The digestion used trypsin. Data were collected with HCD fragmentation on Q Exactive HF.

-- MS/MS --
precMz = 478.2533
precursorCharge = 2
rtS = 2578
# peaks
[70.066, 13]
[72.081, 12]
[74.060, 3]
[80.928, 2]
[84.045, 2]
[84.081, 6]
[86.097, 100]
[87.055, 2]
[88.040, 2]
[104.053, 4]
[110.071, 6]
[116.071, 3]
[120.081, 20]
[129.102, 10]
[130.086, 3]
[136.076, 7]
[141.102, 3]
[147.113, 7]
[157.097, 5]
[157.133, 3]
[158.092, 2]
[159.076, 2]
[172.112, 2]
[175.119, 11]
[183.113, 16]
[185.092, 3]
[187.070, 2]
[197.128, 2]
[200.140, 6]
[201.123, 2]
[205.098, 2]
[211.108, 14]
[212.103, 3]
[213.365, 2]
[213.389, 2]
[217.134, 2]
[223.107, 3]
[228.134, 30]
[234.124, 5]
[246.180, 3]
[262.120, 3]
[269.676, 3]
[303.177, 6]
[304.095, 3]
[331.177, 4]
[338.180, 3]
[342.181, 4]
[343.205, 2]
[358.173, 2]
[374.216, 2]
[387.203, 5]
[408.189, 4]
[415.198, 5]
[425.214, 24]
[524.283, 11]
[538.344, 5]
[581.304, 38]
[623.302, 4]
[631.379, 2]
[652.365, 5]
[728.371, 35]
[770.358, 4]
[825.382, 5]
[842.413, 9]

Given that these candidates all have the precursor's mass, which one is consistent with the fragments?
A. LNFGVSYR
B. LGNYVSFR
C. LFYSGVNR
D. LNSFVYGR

Candidate A: LNFGVSYR. Counting the matched b and y ions gives 8 for A, 2 for B, 2 for C and 4 for D.

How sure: 0.99
Interpreted peaks: {"72.081": "immonium V", "86.097": "immonium L/I", "87.055": "immonium N", "120.081": "immonium F", "129.102": "int GV-CO", "136.076": "immonium Y", "157.097": "int GV", "158.092": "y1-NH3", "175.119": "y1", "200.140": "a2", "205.098": "int FG", "211.108": "b2-NH3", "228.134": "b2", "234.124": "int NF-CO", "262.120": "int NF", "338.180": "y2", "358.173": "b3-NH3", "408.189": "y3-NH3", "415.198": "b4-NH3", "425.214": "y3", "524.283": "y4", "581.304": "y5", "728.371": "y6", "825.382": "y7-NH3", "842.413": "y7"}